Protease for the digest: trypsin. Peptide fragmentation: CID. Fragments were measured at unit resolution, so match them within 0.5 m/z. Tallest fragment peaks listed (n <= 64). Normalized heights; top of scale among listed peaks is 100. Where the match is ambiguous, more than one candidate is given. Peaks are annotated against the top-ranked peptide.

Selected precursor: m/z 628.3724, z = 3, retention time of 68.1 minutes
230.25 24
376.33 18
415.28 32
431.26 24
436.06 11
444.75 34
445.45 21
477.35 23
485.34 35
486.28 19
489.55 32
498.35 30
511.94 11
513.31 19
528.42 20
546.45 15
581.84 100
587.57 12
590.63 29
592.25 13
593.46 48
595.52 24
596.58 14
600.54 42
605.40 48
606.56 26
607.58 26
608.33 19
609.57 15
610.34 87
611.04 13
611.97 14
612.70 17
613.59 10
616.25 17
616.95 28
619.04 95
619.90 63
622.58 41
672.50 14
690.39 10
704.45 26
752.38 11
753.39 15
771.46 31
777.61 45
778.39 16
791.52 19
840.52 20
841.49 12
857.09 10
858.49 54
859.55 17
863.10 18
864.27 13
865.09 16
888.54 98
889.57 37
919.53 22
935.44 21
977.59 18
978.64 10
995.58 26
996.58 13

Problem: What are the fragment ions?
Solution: 376.33 y1; 444.75 y6^2; 477.35 y2; 498.35 b7^2; 513.31 y7^2; 590.63 b9^2; 605.40 y3; 622.58 parent-18^3; 672.50 b4; 704.45 y4; 771.46 b5; 791.52 y5; 840.52 b6-18; 841.49 b6-18 M+1; 858.49 b6; 859.55 b6 M+1; 888.54 y6; 889.57 y6 M+1; 977.59 b7-18; 978.64 b7-18 M+1; 995.58 b7; 996.58 b7 M+1

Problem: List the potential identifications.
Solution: (+229.16)-ESLLVSHPSVQTK(+229.16) (confidence 0.99)

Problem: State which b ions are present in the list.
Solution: b4, b5, b6, b7 and b9.

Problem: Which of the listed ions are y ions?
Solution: y1, y2, y3, y4, y5, y6 and y7.

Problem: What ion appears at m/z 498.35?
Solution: m/z 498.35 is labelled b7^2, which refers to the first 7 residues (ESLLVSH), charge 2+.

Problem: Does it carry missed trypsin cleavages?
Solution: No missed cleavages.